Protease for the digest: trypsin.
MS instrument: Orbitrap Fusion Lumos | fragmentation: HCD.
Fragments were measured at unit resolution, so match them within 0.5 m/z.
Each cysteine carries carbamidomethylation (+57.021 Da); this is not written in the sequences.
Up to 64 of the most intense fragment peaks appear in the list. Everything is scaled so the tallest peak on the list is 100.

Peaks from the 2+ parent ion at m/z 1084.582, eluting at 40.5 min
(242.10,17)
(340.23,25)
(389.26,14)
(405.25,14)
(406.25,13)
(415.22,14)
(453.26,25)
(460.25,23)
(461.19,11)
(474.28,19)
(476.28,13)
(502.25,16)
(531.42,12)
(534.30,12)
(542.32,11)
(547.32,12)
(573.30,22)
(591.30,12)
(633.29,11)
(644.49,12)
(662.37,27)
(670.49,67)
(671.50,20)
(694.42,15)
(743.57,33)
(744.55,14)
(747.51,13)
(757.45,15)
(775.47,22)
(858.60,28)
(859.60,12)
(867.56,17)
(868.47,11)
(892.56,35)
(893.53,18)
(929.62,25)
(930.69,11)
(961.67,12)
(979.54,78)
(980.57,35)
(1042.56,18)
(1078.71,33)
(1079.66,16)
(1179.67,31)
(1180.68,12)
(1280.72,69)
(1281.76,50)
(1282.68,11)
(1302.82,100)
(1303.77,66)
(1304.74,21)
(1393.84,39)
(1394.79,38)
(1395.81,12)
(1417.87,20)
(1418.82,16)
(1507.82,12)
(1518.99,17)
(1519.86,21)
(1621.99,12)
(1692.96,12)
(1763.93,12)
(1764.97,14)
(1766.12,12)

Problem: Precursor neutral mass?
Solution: Result 2167.149 Da; calc: (m/z − 1.00728) × 2.

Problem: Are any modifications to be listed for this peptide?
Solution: The answer is no.

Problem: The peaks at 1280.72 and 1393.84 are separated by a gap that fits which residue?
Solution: Gap: 113.12 | Match: leucine or isoleucine (L/I) | Residue mass: 113.08

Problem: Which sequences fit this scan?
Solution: GALYAADLITTVSPTYAAELK, 99%

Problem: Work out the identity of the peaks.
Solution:
* 389.26 = y(3)
* 405.25 = b(4)
* 460.25 = y(4)
* 476.28 = b(5)
* 531.42 = y(5)
* 547.32 = b(6)
* 644.49 = b(7)-18
* 662.37 = b(7)
* 694.42 = y(6)
* 747.51 = a(8)
* 757.45 = b(8)-18
* 775.47 = b(8)
* 892.56 = y(8)
* 893.53 = y(8) 13C
* 979.54 = y(9)
* 980.57 = y(9) 13C
* 1078.71 = y(10)
* 1079.66 = y(10) 13C
* 1179.67 = y(11)
* 1180.68 = y(11) 13C
* 1280.72 = y(12)
* 1281.76 = y(12) 13C
* 1393.84 = y(13)
* 1394.79 = y(13) 13C
* 1621.99 = y(15)
* 1692.96 = y(16)
* 1763.93 = y(17)
* 1764.97 = y(17) 13C

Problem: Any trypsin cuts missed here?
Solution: No site was missed.

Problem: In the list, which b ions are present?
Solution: b4, b5, b6, b7 and b8.